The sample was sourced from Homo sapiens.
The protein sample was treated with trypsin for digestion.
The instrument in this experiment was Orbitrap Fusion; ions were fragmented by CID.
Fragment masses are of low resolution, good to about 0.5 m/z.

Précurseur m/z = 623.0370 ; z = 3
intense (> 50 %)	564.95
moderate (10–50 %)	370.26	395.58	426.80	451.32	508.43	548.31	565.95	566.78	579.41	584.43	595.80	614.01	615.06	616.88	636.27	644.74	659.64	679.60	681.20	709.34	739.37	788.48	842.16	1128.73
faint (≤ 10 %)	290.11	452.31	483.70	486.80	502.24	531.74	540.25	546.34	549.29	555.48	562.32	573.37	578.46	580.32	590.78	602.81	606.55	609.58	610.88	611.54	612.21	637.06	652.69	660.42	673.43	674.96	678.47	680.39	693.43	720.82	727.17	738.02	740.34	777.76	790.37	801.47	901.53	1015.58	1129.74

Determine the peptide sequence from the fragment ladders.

The precursor m/z of 623.0370 at charge 3+ translates to a neutral mass of 1866.089 Da.

y series, C-terminal end first, starting from the mass of water plus a proton (19.018):
y1 451.32: +432.30 = K(+304.21)
y2 579.41: +128.09 = Q
y3 739.37: +159.96 = C(+57.02)
Difference between MH+ and the last y ion: 1127.73 = residues not identified by this step

b fragments, read from the N-terminus, starting with one proton (1.007):
b2 546.34: +545.33 = a gap that may be L/I + Q, after taking off the terminal +304.21 (this step gives no order)
b4 788.48: +242.14 = a gap that may be E + L/I, or N + Q (this step gives no order)
b5 901.53: +113.05 = L/I
b6 1015.58: +114.05 = N
b7 1128.73: +113.15 = L/I
From the final b ion to the full peptide (MH+, water subtracted): 720.36 = residues not identified by this step

These singly charged ions give only part of the sequence: (545.33 Da)(242.14 Da)LNLC(cam)QK(tmtpro). L = Leu or Ile.

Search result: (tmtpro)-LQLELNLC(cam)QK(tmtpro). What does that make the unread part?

545.33 Da is (tmtpro)-LQ, whose residues add up to 545.350.
242.14 Da is LE, whose residues add up to 242.127.
The whole peptide comes to 1866.089 Da, against 1866.089 measured.

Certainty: firm
Ions assigned: y3^2 = 370.26; y4^2 = 426.80; y1 = 451.32; y1 isotope = 452.31; y5^2 = 483.70; b6^2 = 508.43; y6^2 = 540.25; b2 = 546.34; y2-NH3 = 562.32; b7^2 = 564.95; y2 = 579.41; y2 isotope = 580.32; y7-H2O^2 = 595.80; b8^2 = 644.74; b9^2 = 709.34; y3 = 739.37; y3 isotope = 740.34; b4 = 788.48; b5 = 901.53; b6 = 1015.58; b7 = 1128.73; b7 isotope = 1129.74